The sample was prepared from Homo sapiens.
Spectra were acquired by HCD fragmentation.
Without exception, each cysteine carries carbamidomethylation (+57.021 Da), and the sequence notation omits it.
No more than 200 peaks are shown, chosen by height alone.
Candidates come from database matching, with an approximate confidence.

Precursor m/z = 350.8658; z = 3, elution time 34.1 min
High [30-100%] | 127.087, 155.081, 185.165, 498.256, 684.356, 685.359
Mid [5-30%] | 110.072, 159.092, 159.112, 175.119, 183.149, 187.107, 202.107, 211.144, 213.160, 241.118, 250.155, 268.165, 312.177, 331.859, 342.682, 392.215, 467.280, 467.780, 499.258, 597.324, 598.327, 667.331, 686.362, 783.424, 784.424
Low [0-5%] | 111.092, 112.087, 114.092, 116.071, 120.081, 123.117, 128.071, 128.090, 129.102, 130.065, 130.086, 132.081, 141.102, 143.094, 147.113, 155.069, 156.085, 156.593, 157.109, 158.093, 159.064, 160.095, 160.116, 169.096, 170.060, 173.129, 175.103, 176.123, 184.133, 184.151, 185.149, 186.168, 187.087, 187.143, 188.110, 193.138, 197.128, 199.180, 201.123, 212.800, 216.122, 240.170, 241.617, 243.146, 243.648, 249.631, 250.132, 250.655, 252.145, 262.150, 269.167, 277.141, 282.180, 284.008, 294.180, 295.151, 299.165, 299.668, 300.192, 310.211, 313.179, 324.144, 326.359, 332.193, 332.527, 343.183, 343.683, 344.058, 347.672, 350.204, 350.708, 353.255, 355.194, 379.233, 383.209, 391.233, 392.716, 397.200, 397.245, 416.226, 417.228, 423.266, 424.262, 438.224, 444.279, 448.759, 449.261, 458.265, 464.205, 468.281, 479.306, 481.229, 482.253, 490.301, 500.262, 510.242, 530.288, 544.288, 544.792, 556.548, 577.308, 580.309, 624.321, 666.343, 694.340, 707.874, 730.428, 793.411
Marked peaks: 175.119 y1, 312.177 y2, 156.593 y2^2, 498.256 y3, 249.631 y3^2, 597.324 y4, 299.165 y4^2, 684.356 y5, 342.682 y5^2, 783.424 y6, 392.215 y6^2, 448.759 y7^2, 331.859 y8^3, 155.081 b2, 268.165 b3, 157.109 y1-H2O, 158.093 y1-NH3, 295.151 y2-NH3, 481.229 y3-NH3, 241.118 y3-NH3^2, 666.343 y5-H2O, 667.331 y5-NH3, 383.209 y6-H2O^2, 250.155 b3-H2O, 127.087 a2, 240.170 a3, 159.112 VS-CO internal, 169.096 VS-H2O internal, 183.149 PI-CO internal, 185.165 IV-CO internal, 187.107 VS internal, 211.144 PI internal, 213.160 IV internal, 282.180 IVS-H2O internal, 300.192 IVS internal, 310.211 PIV internal, 324.144 WH internal, 397.245 PIVS internal, 510.242 SVWH internal, 110.072 Imm-H, 112.087 Imm-R-NH3, 159.092 Imm-W, 128.090 a2 iso1, 156.085 b2 iso1, 160.095 Imm-W iso1, 160.116 VS-CO internal iso1, 176.123 y1 iso1, 184.151 PI-CO internal iso1, 186.168 IV-CO internal iso1, 188.110 VS internal iso1, 241.617 y3-NH3^2 iso1, 250.132 y3^2 iso1, 269.167 b3 iso1, 299.668 y4^2 iso1, 313.179 y2 iso1, 332.193 y8^3 iso1, 332.527 y8^3 iso2, 343.183 y5^2 iso1, 343.683 y5^2 iso2, 392.716 y6^2 iso1, 449.261 y7^2 iso1, 499.258 y3 iso1, 500.262 y3 iso2, 598.327 y4 iso1, 685.359 y5 iso1, 686.362 y5 iso2, 784.424 y6 iso1
Best match: GPIVSVWHR (secure, 99%)
Calculated mass: 1049.5770 Da; Matched intensity: 84%; Protein match: Regulation of nuclear pre-mRNA domain-containing protein 1B (RPRD1B, Q9NQG5); Protein positions: 38-46; Protein's organism: Homo sapiens; Order not shown by the fragments: none